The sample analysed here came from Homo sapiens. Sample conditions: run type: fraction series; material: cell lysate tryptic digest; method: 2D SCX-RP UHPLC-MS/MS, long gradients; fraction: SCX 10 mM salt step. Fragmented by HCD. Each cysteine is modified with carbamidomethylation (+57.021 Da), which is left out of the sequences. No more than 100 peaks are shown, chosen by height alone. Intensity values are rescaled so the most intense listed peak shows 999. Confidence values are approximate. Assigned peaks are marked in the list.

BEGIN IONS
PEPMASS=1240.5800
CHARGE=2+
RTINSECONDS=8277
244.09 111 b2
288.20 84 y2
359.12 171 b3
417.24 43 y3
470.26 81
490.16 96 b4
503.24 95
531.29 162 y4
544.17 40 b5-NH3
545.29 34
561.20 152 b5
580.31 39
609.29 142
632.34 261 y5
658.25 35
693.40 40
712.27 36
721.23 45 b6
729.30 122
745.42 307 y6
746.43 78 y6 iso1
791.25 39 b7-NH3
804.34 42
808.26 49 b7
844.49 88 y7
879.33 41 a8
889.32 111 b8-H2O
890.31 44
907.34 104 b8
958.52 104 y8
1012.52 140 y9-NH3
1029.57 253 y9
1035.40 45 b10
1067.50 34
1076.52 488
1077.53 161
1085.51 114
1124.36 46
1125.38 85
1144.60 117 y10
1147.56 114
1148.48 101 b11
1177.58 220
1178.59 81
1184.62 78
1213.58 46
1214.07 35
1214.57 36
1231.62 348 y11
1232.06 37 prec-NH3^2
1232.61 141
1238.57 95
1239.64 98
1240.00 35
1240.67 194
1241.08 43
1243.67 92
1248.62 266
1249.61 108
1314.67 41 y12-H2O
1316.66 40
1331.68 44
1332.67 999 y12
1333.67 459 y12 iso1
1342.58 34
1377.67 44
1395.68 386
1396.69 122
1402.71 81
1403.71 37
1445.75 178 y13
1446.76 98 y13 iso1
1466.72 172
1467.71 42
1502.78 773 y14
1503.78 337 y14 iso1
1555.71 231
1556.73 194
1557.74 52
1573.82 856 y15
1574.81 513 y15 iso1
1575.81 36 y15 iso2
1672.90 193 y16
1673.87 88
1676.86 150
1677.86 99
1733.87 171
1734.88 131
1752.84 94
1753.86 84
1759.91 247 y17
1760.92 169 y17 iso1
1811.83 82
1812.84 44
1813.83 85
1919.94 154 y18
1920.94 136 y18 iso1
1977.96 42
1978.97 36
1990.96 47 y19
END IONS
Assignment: NEDMACSVAGITSDANVLTNELR
Match confidence: 0.99
Also possible: n/a
Modified residues: only the fixed ones
Calculated mass: 2479.1319 Da
Precursor error: +5.5 ppm
Backbone bonds with an ion: 20 of 22
Species: Homo sapiens
Neutral mass: 2479.145 Da